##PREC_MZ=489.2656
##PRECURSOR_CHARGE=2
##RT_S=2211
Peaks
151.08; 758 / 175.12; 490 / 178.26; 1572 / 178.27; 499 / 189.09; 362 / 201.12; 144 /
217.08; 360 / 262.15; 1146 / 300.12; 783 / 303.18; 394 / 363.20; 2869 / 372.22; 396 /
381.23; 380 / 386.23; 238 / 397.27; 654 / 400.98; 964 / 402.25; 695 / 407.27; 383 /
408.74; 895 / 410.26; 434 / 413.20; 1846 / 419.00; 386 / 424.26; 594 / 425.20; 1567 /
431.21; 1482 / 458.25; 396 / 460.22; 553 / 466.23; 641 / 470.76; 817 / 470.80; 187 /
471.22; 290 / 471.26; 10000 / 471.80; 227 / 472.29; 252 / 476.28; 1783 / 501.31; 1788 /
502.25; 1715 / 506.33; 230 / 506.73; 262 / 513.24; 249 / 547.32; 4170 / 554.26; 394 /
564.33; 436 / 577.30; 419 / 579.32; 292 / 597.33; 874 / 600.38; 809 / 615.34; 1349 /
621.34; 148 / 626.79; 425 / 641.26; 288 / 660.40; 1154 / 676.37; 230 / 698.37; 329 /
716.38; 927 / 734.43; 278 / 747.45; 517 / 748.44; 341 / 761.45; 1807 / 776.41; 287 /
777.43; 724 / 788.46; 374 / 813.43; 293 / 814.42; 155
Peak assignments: y1 +R at 175.12, y2 +S at 262.15, y3 +T at 363.20, y4 +I at 476.28, y5 +A at 547.32, y6 +L at 660.40, y7 +T at 761.45, y7++ at 381.23, b2 +DT at 217.08, b4 +TL at 431.21, b5 +A at 502.25, b6 +I at 615.34, b7 +T at 716.38, y7-H2O++ at 372.22, b3-H2O at 300.12, b4-H2O at 413.20, b6-H2O at 597.33, b7-H2O at 698.37, a2 at 189.09
ID: DTTLAITSR
Certainty: confident
Chemical formula: C40H72N12O16
Mass error: -2.3 ppm
Intensity explained: 43%
Backbone bonds with an ion: 7 of 8
From protein: Mitochondrial import inner membrane translocase subunit Tim8 B (TIMM8B, Q9Y5J9)
Position in protein: 65-73
Taxon: Homo sapiens

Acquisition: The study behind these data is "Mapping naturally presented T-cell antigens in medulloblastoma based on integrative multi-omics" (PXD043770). Source organism: Homo sapiens. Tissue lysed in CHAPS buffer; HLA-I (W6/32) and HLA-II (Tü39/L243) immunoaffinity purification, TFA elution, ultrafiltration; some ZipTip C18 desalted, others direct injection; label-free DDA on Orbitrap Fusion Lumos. Conditions of this sample: material: brain tumor tissue; clinical group: medulloblastoma; extract: HLA class I immunoprecipitation (W6/32). Data were acquired on peptides that had not been treated with a protease. MS/MS on Orbitrap Fusion Lumos, fragmentation by CID.